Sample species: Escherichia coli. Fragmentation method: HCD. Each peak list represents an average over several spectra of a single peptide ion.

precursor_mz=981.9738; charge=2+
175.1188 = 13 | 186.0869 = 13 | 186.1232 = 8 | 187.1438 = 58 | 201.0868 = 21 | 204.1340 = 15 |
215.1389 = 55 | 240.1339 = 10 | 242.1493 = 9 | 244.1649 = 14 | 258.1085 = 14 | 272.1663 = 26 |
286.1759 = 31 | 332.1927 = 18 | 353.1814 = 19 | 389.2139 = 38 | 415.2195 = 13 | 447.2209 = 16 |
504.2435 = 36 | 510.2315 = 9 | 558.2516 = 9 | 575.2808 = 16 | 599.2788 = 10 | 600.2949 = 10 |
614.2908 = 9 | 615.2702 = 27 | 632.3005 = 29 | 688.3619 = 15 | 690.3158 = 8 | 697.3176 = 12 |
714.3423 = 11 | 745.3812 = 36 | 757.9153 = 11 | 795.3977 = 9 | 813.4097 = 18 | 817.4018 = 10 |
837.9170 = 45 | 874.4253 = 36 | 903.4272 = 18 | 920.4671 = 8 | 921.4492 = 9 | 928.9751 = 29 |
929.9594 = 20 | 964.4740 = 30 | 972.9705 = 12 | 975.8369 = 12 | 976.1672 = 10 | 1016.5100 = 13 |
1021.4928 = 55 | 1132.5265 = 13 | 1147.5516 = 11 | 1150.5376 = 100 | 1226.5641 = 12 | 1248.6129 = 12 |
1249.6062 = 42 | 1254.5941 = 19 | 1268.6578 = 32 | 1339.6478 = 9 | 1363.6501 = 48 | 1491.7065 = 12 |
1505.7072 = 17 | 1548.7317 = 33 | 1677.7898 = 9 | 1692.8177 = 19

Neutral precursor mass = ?
1961.933 Da [(m/z − 1.00728) × 2].

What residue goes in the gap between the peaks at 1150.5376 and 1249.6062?
Taking the difference yields 99.0686, in agreement with valine (V), residue mass 99.0684.

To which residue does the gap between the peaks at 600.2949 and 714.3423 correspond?
Subtraction gives 114.0474, which matches the residue mass of asparagine (N) (114.0429).

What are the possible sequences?
1) TLAEGQNVEFEIQDGQKG - confident, 99%

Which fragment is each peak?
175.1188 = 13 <?> | 186.0869 = 13 <internal GQ> | 186.1232 = 8 <y2-H2O+> | 187.1438 = 58 <a2+> | 201.0868 = 21 <internal AE> | 204.1340 = 15 <y2+> |
215.1389 = 55 <b2+> | 240.1339 = 10 <?> | 242.1493 = 9 <internal IQ> | 244.1649 = 14 <?> | 258.1085 = 14 <internal AEG> | 272.1663 = 26 <?> |
286.1759 = 31 <b3+> | 332.1927 = 18 <y3+> | 353.1814 = 19 <?> | 389.2139 = 38 <y4+> | 415.2195 = 13 <b4+> | 447.2209 = 16 <?> |
504.2435 = 36 <y5+> | 510.2315 = 9 <?> | 558.2516 = 9 <?> | 575.2808 = 16 <?> | 599.2788 = 10 <?> | 600.2949 = 10 <b6+> |
614.2908 = 9 <y6-H2O+> | 615.2702 = 27 <y6-NH3+> | 632.3005 = 29 <y6+> | 688.3619 = 15 <?> | 690.3158 = 8 <?> | 697.3176 = 12 <b7-NH3+> |
714.3423 = 11 <b7+> | 745.3812 = 36 <y7+> | 757.9153 = 11 <?> | 795.3977 = 9 <b8-H2O+> | 813.4097 = 18 <b8+> | 817.4018 = 10 <?> |
837.9170 = 45 <?> | 874.4253 = 36 <y8+> | 903.4272 = 18 <?> | 920.4671 = 8 <?> | 921.4492 = 9 <?> | 928.9751 = 29 <?> |
929.9594 = 20 <?> | 964.4740 = 30 <?> | 972.9705 = 12 <precursor-H2O++> | 975.8369 = 12 <?> | 976.1672 = 10 <?> | 1016.5100 = 13 <?> |
1021.4928 = 55 <y9+> | 1132.5265 = 13 <y10-H2O+> | 1147.5516 = 11 <?> | 1150.5376 = 100 <y10+> | 1226.5641 = 12 <?> | 1248.6129 = 12 <?> |
1249.6062 = 42 <y11+> | 1254.5941 = 19 <?> | 1268.6578 = 32 <?> | 1339.6478 = 9 <?> | 1363.6501 = 48 <y12+> | 1491.7065 = 12 <y13+> |
1505.7072 = 17 <?> | 1548.7317 = 33 <y14+> | 1677.7898 = 9 <?> | 1692.8177 = 19 <?>

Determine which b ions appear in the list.
b2, b3, b4, b6, b7 and b8.

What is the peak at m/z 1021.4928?
mz=1021.4928; ion=y9+; description=the last 9 residues (FEIQDGQKG), charge 1+

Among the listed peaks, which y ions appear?
y2, y3, y4, y5, y6, y7, y8, y9, y10, y11, y12, y13 and y14.

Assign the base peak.
That's y10+ at m/z 1150.5376, in other words the last 10 residues (EFEIQDGQKG), charge 1+.